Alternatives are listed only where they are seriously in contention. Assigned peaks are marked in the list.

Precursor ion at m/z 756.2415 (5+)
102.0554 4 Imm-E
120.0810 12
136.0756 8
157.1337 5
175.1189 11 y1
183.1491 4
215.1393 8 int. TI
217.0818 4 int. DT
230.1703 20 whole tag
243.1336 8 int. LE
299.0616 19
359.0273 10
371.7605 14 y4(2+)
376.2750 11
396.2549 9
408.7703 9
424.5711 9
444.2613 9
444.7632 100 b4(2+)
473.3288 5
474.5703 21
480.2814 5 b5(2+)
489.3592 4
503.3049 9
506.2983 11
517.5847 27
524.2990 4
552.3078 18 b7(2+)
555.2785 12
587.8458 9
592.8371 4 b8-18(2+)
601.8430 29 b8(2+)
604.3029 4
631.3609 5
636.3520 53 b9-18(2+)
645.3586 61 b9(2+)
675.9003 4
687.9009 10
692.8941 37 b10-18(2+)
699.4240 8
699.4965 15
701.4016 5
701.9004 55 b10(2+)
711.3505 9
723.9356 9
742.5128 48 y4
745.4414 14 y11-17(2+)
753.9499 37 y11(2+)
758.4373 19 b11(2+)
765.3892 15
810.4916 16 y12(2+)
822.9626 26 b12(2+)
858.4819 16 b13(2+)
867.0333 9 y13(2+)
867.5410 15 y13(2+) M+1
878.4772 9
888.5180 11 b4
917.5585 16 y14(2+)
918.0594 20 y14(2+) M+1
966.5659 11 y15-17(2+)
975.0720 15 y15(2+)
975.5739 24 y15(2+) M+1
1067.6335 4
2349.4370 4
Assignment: [TMT6plex]-K[TMT6plex]EGN[Deamidated]ASGVSLLEALDTILPPTRPTDK[TMT6plex]PLR
ID confidence: 95%
Modified residues: a TMT 6/10/11-plex tag on the N-terminus, a TMT 6/10/11-plex tag on K1, deamidation on N4 and a TMT 6/10/11-plex tag on K26
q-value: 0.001
Protein match: Elongation factor 1-alpha 2 (Eef1a2, P62631)
Protein positions: 219-247
Protein's organism: Mus musculus
Order taken from the database: K1-N4, S6-G7, P19-D25, K26-L28

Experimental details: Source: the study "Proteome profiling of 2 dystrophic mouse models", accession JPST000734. The specimen is from Mus musculus. Recorded for this sample: strain: C57BL/6 background; material: tibialis anterior muscle; health: mixed: healthy and Duchenne muscular dystrophy models; multiplexed genotypes: wild type, mdx, mdx52 (3 mice each); fraction: IEF fraction 69. Proteins were digested with trypsin. The fragmentation method was HCD, and the measurements were made on Q Exactive.